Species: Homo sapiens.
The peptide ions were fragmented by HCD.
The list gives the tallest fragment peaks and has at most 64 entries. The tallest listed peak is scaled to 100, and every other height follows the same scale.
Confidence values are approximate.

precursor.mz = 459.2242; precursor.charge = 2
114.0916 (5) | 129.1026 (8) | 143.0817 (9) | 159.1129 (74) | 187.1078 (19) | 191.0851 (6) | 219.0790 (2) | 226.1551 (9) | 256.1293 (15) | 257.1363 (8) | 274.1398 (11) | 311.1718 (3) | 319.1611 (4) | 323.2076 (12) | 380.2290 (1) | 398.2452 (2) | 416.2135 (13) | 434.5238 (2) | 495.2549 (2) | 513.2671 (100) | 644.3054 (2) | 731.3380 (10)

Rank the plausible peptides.
- SVSMPPKGD	99%

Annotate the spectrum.
y3	319.1611
y4	416.2135
y5	513.2671
y5^2+	257.1363
y6	644.3054
y7	731.3380
b2	187.1078
b3	274.1398
y5-H2O	495.2549
b3-H2O	256.1293
a2	159.1129
SM-CO internal	191.0851
SM internal	219.0790
PK internal	226.1551
PPK internal	323.2076
PPKG internal	380.2290

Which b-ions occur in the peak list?
b2 and b3.